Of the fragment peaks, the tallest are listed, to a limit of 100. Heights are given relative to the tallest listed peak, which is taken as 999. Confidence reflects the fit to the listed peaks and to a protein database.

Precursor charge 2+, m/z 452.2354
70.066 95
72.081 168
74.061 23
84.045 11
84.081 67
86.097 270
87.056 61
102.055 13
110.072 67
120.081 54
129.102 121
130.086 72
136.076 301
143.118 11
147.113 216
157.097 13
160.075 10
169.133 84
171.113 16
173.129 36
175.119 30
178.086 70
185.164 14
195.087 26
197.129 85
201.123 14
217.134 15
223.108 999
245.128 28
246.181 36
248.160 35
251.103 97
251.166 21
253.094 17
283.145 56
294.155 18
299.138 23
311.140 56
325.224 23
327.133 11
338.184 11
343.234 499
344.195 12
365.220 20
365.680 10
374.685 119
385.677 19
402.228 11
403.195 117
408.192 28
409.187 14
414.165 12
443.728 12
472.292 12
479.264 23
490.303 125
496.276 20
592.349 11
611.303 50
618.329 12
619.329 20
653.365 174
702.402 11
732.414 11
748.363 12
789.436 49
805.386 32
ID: SYYFPVK
Probability correct: 0.99
Precursor mass error: +2.7 ppm
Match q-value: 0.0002
From protein: Splicing factor 3B subunit 3 (SF3B3, Q15393)
Protein positions: 1165-1171
Observed mass: 902.456 Da
Peak identities: 70.066 imm. P, 72.081 imm. V, 84.081 imm. K-17, 120.081 imm. F, 129.102 y1-18, 130.086 y1-17, 136.076 imm. Y, 147.113 y1, 169.133 PV-28 internal, 197.129 PV internal, 217.134 FP-28 internal, 223.108 a2, 245.128 FP internal, 246.181 y2, 251.103 b2, 283.145 YF-28 internal, 299.138 YY-28 internal, 311.140 YF internal, 325.224 y3-18, 327.133 YY internal, 343.234 y3, 344.195 FPV internal, 408.192 YFP internal, 414.165 b3, 472.292 y4-18, 490.303 y4, 653.365 y5

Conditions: organism=Homo sapiens. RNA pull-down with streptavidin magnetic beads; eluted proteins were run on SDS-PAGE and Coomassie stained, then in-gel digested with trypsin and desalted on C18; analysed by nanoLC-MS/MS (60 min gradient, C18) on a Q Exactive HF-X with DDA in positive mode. Conditions of this sample: treatment: bait: biotinylated LINC00955 RNA probe. Proteins were cut into peptides with trypsin. Fragmentation by HCD.